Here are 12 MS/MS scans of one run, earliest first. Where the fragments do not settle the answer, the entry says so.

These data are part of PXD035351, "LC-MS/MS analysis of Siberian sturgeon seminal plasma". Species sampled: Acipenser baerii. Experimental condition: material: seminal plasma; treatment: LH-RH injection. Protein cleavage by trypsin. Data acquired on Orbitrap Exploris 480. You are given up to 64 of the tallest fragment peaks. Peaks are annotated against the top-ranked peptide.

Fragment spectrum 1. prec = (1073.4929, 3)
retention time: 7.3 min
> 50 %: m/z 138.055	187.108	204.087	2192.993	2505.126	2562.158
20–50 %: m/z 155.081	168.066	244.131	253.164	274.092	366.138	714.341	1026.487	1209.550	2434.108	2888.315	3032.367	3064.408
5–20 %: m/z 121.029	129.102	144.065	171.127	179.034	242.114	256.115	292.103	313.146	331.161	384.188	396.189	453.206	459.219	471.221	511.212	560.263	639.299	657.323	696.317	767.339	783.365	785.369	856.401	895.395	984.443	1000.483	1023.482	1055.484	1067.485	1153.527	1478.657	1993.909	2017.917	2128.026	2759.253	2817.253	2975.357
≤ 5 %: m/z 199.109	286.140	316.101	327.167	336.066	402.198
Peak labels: 1023.48 is y9, 783.37 is y15 2+, 895.40 is y17 2+ +SH, 2434.11 is y23, 2888.32 is y27, 2975.36 is y28 +S, 785.37 is b7, 767.34 is b7-H2O, 1067.49 is precursor-H2O 3+
Proposed sequence: SRSHTDTNIESNSSHGTADPTVPKTM(+15.99)ELSC
Posterior probability: 0.25
Lower-ranked matches: FARGDNILLSPC(+45.99)FQRDSC(+45.99)YMNIIMYR 0.10; another sequence or form 0.65
More than one sequence is compatible with the scan.

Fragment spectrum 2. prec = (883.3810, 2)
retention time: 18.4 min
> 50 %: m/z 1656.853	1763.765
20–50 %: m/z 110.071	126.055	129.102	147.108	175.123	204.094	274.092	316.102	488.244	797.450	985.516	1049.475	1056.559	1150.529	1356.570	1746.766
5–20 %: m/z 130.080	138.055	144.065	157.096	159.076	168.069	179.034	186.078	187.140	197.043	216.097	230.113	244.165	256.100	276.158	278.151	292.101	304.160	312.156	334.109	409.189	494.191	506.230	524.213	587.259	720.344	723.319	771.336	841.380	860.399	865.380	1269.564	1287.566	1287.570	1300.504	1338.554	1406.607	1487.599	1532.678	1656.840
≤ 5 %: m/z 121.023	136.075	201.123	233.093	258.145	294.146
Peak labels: 278.15 is y2 +MK, 409.19 is y3 +M, 524.21 is y4 +D, 720.34 is y6 +PV, 1049.48 is y10, 1150.53 is y11 +T, 1287.57 is y12 +H, 723.32 is y14 2+ +GT, 1532.68 is y15 +S, 233.09 is b2 +TM, 1356.57 is b14, 1487.60 is b15 +M, 129.10 is y1-H2O, 1269.56 is y12-H2O, 1338.55 is b14-H2O, 216.10 is internal TGG, 110.07 is immonium H
Proposed sequence: TMSGTHTGGQSPVDMMK picked at isotope +1
Posterior probability: 0.90

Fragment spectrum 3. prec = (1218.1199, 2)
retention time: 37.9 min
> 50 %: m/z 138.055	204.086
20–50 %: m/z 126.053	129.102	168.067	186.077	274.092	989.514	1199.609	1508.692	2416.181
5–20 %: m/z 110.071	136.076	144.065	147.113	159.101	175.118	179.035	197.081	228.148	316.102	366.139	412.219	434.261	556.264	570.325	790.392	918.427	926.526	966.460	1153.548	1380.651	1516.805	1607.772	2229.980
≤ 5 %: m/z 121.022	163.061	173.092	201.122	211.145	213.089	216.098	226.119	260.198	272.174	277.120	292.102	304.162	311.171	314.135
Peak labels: 147.11 is y1 +K, 260.20 is y2 +L, 918.43 is y7, 1380.65 is y11, 1508.69 is y13 +GA, 1607.77 is y14 +V, 570.33 is b5, 926.53 is b8 +KEV, 1516.81 is b14, 129.10 is y1-H2O, 211.15 is b2-NH3, 136.08 is immonium Y
Proposed sequence: VKVQDKEVGAYEAVQDDNWLK picked at isotope +1
Posterior probability: 0.90

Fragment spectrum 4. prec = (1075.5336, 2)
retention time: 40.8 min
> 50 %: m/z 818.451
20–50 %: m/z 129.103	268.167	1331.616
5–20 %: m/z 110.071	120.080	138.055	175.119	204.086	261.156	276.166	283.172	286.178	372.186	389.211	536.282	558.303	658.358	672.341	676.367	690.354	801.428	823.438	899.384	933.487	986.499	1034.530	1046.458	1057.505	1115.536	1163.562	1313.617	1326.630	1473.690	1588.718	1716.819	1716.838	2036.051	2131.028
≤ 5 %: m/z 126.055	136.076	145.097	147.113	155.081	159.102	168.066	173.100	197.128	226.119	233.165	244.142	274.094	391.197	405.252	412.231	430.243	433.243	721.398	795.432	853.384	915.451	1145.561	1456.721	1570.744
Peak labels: 147.11 is y1 +K, 261.16 is y2 +N, 389.21 is y3 +Q, 536.28 is y4 +F, 721.40 is y6 +GK, 818.45 is y7 +P, 933.49 is y8 +D, 1034.53 is y9 +T, 1163.56 is y10 +E, 1326.63 is y11 +Y, 1473.69 is y12 +F, 1588.72 is y13 +D, 1716.82 is y14 +K, 286.18 is b3 +ATL, 433.24 is b4 +F, 676.37 is b6 +KD, 823.44 is b7 +F, 986.50 is b8 +Y, 1115.54 is b9 +E, 1331.62 is b11 +TD, 129.10 is y1-H2O, 372.19 is y3-NH3, 801.43 is y7-NH3, 1145.56 is y10-H2O, 155.08 is b2-H2O, 268.17 is b3-H2O, 658.36 is b6-H2O, 1313.62 is b11-H2O, 145.10 is a2, 405.25 is a4, 391.20 is internal FKD, 430.24 is internal PGKF, 558.30 is internal PGKFQ, 120.08 is immonium F, 136.08 is immonium Y
Proposed sequence: ATLFKDFYETDPGKFQNK picked at isotope +1
Posterior probability: 0.99

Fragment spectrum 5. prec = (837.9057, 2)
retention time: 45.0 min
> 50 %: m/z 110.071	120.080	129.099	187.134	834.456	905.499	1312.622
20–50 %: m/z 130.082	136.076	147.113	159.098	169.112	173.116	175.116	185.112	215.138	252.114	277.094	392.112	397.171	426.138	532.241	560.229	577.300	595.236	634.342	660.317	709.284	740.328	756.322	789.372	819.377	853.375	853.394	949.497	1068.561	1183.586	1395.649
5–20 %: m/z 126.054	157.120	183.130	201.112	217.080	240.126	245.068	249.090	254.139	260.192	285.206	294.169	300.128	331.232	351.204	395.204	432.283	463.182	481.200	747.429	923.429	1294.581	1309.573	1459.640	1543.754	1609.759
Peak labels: 147.11 is y1 +K, 260.19 is y2 +L, 331.23 is y3 +A, 432.28 is y4 +T, 634.34 is y6 +SD, 747.43 is y7 +L, 834.46 is y8 +S, 905.50 is y9 +A, 1068.56 is y10 +Y, 1183.59 is y11 +D, 1312.62 is y12 +E, 1459.64 is y13 +M(+15.99), 215.14 is b2 +TL, 392.11 is internal M(+15.99)ED, 136.08 is immonium Y
Proposed sequence: TLM(+15.99)EDYASLSDTALK picked at isotope +1
Posterior probability: 0.99

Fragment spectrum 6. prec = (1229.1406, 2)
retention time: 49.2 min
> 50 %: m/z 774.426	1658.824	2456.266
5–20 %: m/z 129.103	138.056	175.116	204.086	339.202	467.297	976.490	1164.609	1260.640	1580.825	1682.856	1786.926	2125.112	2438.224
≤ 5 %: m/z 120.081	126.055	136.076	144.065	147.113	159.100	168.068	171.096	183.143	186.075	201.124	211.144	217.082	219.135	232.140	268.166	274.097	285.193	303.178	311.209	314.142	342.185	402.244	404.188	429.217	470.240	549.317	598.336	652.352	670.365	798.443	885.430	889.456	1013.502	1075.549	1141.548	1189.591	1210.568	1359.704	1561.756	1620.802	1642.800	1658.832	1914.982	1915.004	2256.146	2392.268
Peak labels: 175.12 is y1 +R, 232.14 is y2 +G, 303.18 is y3 +A, 402.24 is y4 +V, 549.32 is y5 +F, 774.43 is y7 +PQ, 889.46 is y8 +D, 976.49 is y9 +S, 1075.55 is y10 +V, 1189.59 is y11 +N, 1260.64 is y12 +A, 1359.70 is y13 +V, 1561.76 is y14 +W(+15.99), 1658.83 is y15 +P, 1786.93 is y16 +K, 1914.98 is y18 +GA, 2125.11 is y20 +PI, 2256.15 is y21 +M, 201.12 is b2 +VT, 429.22 is b4 +MP, 670.37 is b7 +IGA, 798.44 is b8 +K, 1682.86 is b16, 652.35 is b7-H2O, 2456.27 is precursor, 268.17 is internal PIG, 339.20 is internal PIGA, 342.19 is internal MPI, 467.30 is internal PIGAK, 470.24 is internal PW(+15.99)VA, 120.08 is immonium F
Proposed sequence: VTMPIGAKPW(+15.99)VANVSDPQFVAGR picked at isotope +1
Posterior probability: 0.95

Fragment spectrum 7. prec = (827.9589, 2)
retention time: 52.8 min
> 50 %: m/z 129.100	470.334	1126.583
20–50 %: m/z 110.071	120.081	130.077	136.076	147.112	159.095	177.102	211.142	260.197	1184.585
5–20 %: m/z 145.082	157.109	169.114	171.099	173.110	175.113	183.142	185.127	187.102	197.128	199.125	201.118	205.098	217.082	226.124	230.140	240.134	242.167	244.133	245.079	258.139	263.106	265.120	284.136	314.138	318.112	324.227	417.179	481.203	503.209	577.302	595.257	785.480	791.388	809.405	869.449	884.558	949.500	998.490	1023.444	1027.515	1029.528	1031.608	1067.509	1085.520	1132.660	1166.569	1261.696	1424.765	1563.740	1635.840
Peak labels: 147.11 is y1 +K, 260.20 is y2 +L, 470.33 is y4 +PL, 785.48 is y7 +ESV, 884.56 is y8 +V, 1031.61 is y9 +F, 1132.66 is y10 +T, 1261.70 is y11 +E, 1424.77 is y12 +Y, 869.45 is b7, 998.49 is b8 +E, 1085.52 is b9 +S, 1184.59 is b10 +V, 1067.51 is b9-H2O, 1166.57 is b10-H2O, 324.23 is internal PLL, 120.08 is immonium F, 136.08 is immonium Y
Proposed sequence: KTYETFVESVPLLK picked at isotope +1
Posterior probability: 0.99

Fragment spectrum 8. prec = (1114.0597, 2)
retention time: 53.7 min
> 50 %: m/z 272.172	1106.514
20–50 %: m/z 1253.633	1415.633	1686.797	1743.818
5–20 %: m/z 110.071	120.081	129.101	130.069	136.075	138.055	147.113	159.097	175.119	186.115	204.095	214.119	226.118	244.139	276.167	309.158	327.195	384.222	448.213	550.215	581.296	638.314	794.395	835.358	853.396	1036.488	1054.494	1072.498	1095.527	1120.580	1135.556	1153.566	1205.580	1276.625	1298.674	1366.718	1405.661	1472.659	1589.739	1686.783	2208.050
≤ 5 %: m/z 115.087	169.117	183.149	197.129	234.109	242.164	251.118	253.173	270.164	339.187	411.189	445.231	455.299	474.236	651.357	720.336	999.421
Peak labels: 175.12 is y1 +R, 272.17 is y2 +P, 1106.51 is y10, 1205.58 is y11 +V, 1276.63 is y12 +A, 1405.66 is y13 +E, 1589.74 is y15 +PS, 1686.80 is y16 +P, 1743.82 is y17 +G, 214.12 is b2 +NV, 384.22 is b4 +LG, 197.13 is internal VP, 411.19 is internal PPSE, 581.30 is internal PPSEAV, 120.08 is immonium F
Proposed sequence: NVLGVGPPSEAVPFSTESADPR picked at isotope +1
Posterior probability: 0.99

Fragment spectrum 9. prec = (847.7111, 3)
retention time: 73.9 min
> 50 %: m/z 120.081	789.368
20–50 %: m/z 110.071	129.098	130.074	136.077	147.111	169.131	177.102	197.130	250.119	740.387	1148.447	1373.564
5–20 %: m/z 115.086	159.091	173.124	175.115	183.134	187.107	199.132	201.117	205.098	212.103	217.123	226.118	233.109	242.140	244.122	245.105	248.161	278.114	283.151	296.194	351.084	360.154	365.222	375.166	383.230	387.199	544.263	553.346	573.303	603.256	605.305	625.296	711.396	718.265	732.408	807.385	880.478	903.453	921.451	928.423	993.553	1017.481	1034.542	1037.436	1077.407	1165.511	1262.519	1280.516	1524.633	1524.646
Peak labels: 147.11 is y1 +K, 248.16 is y2 +T, 605.31 is y5 +GNW, 807.39 is y6 +W(+15.99), 1037.44 is y8 +DD, 1165.51 is y9 +Q, 1280.52 is y10 +D, 1524.63 is y12 +PF, 278.11 is b2 +NY, 375.17 is b3 +P, 573.30 is b5 +VV, 1017.48 is b9, 789.37 is y6-H2O, 1148.45 is y9-NH3, 1262.52 is y10-H2O, 250.12 is a2, 296.19 is internal PVV, 360.15 is internal DPF, 383.23 is internal PVVS, 718.27 is internal PFDQDD, 120.08 is immonium F, 136.08 is immonium Y, 159.09 is immonium W
Proposed sequence: NYPVVSIEDPFDQDDW(+15.99)GNWTK
Posterior probability: 0.85
Lower-ranked matches: another sequence or form 0.15

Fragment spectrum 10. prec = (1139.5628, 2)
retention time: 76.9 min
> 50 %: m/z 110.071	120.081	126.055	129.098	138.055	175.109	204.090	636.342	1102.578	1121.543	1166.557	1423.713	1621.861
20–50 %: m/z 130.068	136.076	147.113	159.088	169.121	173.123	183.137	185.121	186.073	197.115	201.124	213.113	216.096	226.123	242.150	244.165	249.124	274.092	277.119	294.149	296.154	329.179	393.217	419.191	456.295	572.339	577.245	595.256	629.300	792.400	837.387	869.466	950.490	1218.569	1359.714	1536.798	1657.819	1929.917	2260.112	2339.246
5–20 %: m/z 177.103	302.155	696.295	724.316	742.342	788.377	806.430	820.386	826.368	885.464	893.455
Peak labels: 147.11 is y1 +K, 294.15 is y2 +M(+15.99), 393.22 is y3 +V, 636.34 is y6 +GSV, 950.49 is y10, 1423.71 is y15, 1536.80 is y16 +L, 249.12 is b2 +FT, 595.26 is b5 +MNT, 277.12 is y2-NH3, 572.34 is y6-CH4SO, 1102.58 is y12-CH4SO, 1359.71 is y15-CH4SO, 577.25 is b5-H2O, 724.32 is b6-H2O, 216.10 is internal GSA, 120.08 is immonium F
Proposed sequence: FTMNTFLGSISEGSAVGSVVM(+15.99)K
Posterior probability: 0.99

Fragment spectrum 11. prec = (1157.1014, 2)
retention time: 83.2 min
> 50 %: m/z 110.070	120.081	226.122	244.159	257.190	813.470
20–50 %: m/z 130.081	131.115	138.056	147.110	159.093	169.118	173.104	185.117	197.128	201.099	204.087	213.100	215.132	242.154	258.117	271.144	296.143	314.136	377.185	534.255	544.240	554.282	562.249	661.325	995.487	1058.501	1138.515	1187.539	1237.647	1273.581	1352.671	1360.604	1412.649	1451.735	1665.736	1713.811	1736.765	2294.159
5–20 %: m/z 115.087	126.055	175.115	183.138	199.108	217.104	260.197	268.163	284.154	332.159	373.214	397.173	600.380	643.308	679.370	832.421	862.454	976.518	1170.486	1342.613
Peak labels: 147.11 is y1 +K, 260.20 is y2 +I, 813.47 is y7, 976.52 is y8 +Y, 1237.65 is y10 +NF, 1352.67 is y11 +N(+0.98), 1451.74 is y12 +V, 1713.81 is y14 +C(+45.99)L, 600.38 is b6, 862.45 is b8 +C(+45.99)L, 199.11 is b2-NH3, 554.28 is internal PEIVD, 120.08 is immonium F
Proposed sequence: SKATLVC(+45.99)LVN(+0.98)NFYPEIVDIK
Posterior probability: 0.80
Lower-ranked matches: another sequence or form 0.20

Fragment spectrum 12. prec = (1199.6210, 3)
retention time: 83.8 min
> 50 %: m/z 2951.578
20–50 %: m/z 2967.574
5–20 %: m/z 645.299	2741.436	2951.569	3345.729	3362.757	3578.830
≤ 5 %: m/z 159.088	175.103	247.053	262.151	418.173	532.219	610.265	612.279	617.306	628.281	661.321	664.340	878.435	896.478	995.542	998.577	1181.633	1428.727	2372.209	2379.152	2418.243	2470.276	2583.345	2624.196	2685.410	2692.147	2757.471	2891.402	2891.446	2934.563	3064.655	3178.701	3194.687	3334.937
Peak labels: 262.15 is y2 +SR, 2372.21 is y21, 2685.41 is y24 +TLV, 418.17 is b4, 532.22 is b5 +N, 645.30 is b6 +I, 2934.56 is y27-H2O, 617.31 is a6
Proposed sequence: SAGW(+15.99)NIPIGTLVSEGILKWEGPEKEQIESAVSR
Posterior probability: 0.35
Lower-ranked matches: another sequence or form 0.65